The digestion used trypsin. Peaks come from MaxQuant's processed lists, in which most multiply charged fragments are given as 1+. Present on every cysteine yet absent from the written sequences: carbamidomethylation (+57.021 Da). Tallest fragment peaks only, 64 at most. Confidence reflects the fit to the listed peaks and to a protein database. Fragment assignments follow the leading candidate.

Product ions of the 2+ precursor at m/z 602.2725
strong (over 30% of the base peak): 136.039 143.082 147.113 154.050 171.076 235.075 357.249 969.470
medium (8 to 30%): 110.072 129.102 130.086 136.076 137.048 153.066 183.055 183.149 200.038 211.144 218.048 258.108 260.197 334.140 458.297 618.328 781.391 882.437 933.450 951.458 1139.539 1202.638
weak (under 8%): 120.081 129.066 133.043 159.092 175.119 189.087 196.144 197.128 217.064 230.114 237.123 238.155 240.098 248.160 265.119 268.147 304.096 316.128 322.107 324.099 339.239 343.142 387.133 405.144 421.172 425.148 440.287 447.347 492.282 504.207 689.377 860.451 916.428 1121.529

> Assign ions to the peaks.
- 147.113: y1
- 260.197: y2
- 357.249: y3
- 458.297: y4
- 618.328: y5
- 781.391: y6
- 882.437: y7
- 969.470: y8
- 235.075: b2
- 322.107: b3
- 129.102: y1-H2O
- 130.086: y1-NH3
- 339.239: y3-H2O
- 440.287: y4-H2O
- 951.458: y8-H2O
- 171.076: b2-CH4SO
- 217.064: b2-H2O
- 258.108: b3-CH4SO
- 304.096: b3-H2O
- 405.144: b4-H2O
- 183.149: int. PL-CO
- 189.087: int. ST
- 211.144: int. PL
- 237.123: int. TY-CO
- 265.119: int. TY
- 324.099: int. YC
- 425.148: int. TYC
- 133.043: imm C(cam)
- 136.076: imm Y

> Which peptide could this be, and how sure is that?
SM[+15.9949]STYCTPLK
Certainty: 99%

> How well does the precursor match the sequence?
Calculated m/z 602.2728 implies an error of -0.6 ppm.